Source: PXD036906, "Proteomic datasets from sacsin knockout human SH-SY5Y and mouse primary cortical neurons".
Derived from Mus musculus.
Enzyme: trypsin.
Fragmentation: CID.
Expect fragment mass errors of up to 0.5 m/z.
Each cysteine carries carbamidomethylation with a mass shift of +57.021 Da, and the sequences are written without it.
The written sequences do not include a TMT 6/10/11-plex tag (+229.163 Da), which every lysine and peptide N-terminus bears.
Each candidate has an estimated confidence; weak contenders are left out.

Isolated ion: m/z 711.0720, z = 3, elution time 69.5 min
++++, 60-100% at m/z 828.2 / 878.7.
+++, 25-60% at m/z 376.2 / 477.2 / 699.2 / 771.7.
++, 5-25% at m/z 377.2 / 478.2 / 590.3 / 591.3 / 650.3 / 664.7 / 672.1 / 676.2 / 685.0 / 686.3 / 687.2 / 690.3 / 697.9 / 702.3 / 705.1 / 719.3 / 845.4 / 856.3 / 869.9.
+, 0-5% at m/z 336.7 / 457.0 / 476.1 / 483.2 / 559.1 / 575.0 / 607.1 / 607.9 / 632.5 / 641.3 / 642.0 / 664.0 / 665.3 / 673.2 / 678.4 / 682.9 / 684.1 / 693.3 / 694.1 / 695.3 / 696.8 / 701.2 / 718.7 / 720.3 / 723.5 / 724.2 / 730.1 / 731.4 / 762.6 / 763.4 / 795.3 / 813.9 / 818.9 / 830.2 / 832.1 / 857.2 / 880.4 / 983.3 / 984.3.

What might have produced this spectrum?
1. GGLTQPSINDSLEITK (very high, 99%)

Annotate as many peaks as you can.
m/z 376.2: y1
m/z 377.2: y1 M+1
m/z 477.2: y2
m/z 478.2: y2 M+1
m/z 590.3: y3
m/z 591.3: y3 M+1
m/z 650.3: b11++
m/z 686.3: b5
m/z 687.2: b5 M+1
m/z 697.9: b12-H2O++
m/z 702.3: y4-NH3
m/z 705.1: precursor-H2O+++
m/z 719.3: y4
m/z 720.3: y4 M+1
m/z 723.5: y11++
m/z 771.7: b13++
m/z 828.2: b14++
m/z 878.7: b15++

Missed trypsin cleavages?
Missed sites: 0.